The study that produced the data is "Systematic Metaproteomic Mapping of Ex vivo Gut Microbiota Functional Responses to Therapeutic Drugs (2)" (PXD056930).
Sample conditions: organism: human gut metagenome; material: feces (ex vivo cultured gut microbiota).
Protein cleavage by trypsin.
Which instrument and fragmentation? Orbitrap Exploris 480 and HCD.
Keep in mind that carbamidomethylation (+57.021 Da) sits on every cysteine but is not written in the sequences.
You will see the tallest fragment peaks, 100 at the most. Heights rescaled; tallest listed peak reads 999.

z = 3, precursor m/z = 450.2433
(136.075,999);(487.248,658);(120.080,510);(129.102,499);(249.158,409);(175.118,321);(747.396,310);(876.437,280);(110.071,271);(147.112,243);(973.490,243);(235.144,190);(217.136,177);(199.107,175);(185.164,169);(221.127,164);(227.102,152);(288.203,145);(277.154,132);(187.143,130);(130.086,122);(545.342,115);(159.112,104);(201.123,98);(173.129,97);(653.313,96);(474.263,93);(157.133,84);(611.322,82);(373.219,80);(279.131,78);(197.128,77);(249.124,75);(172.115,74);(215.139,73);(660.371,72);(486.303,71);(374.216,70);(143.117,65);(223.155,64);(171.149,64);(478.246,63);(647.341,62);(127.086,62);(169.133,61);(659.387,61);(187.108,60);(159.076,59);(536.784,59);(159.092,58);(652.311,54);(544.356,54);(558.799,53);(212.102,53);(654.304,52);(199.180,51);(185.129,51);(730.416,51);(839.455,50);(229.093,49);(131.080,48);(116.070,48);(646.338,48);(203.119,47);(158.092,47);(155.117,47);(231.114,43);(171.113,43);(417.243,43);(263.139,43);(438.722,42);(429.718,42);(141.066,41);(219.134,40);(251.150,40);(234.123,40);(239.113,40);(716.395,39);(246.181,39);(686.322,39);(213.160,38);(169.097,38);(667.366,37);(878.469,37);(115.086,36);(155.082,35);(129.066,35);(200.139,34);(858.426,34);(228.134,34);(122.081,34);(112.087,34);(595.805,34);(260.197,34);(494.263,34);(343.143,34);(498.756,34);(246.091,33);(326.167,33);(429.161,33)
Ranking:
#1 LYVPESDKELR (0.99)
Molecular formula: C60H97N15O20
Intensity explained: 39%
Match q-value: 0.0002
Order taken from the database: L1-Y2
Fragment matches: 112.087 -> imm(R-17), 136.075 -> imm(Y), 158.092 -> y1-17, 175.118 -> y1, 249.158 -> a2, 277.154 -> b2, 288.203 -> y2, 326.167 -> VPE internal, 417.243 -> y3, 429.161 -> PESD internal, 429.718 -> y7-18(2+), 438.722 -> y7(2+), 478.246 -> y8-18(2+), 487.248 -> y8(2+), 536.784 -> y9(2+), 545.342 -> y4, 660.371 -> y5, 747.396 -> y6, 858.426 -> y7-18, 876.437 -> y7, 973.490 -> y8